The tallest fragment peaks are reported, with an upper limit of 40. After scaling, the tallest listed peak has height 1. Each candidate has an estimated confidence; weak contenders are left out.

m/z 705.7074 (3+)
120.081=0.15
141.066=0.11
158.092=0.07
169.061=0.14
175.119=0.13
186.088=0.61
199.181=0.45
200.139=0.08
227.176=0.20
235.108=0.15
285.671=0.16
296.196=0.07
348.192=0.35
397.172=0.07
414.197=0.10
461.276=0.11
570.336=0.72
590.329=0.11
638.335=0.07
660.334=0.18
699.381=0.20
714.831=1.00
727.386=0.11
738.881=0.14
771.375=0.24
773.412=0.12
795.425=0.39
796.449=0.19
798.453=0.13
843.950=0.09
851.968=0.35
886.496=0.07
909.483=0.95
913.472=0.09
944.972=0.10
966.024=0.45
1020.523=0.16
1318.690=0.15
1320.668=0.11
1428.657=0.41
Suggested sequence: IISFLLPC[+57.0215]DESLHSLQSR
Certainty: 90%
Mods: carbamidomethylation on C8
Chemical formula: C93H151N25O29S
Calculated monoisotopic mass: 2114.0830 Da
Precursor mass error: +8.2 ppm
Share of listed intensity explained: 38%
Bond coverage: 7 of 17
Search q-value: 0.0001
Protein: Inhibitor of nuclear factor kappa-B kinase subunit alpha (Chuk, Q60680)
Neutral mass: 2114.100 Da
Identified fragments: F immonium (120.081), y1-NH3 (158.092), y1 (175.119), a2 (199.181), b2 (227.176), internal SF (235.108), b3-H2O (296.196), internal ISF (348.192), b4 (461.276), y5 (590.329), y12++ (714.831), y6 (727.386), y13++ (771.375), y16++ (944.972), y12 (1428.657)

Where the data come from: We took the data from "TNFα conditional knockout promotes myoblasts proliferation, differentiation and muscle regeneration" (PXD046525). Taxonomy: Mus musculus. Recorded for this sample: material: primary myoblasts; genotype: floxed control (Tnf flox); time: 2 days differentiation; extract: cytoplasmic protein fraction. Digestion: trypsin. Mass spectrometer Orbitrap Exploris 480, fragmentation HCD.